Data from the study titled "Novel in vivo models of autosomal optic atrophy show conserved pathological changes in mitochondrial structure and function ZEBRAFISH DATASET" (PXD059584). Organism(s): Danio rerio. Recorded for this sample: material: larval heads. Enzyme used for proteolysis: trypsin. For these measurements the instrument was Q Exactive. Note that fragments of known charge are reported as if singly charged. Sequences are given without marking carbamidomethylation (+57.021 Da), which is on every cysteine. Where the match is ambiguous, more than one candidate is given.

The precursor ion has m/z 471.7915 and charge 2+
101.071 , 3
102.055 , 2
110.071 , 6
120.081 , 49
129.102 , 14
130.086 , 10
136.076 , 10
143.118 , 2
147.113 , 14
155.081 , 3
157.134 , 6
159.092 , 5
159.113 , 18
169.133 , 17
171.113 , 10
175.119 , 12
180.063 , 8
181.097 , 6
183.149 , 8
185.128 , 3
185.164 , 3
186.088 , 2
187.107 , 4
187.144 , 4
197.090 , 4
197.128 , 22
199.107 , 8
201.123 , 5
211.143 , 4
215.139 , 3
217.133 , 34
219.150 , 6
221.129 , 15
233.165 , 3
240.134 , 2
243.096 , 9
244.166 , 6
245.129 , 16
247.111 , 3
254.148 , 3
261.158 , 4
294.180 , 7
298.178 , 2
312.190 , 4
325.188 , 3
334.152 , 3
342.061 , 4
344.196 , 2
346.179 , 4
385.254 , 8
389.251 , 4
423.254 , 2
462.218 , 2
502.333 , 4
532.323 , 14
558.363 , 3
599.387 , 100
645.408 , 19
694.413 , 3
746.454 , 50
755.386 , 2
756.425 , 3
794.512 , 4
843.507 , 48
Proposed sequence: VPTLFPLR (60%); or VPFPITLR (15%); or VPFPLTLR (15%)
Peak identities (first sequence): 175.119 -> y1, 385.254 -> y3, 532.323 -> y4, 645.408 -> y5, 746.454 -> y6, 843.507 -> y7, 197.128 -> b2, 298.178 -> b3, 169.133 -> a2, 294.180 -> PTL-H2O internal, 312.190 -> PTL internal, 120.081 -> Imm-F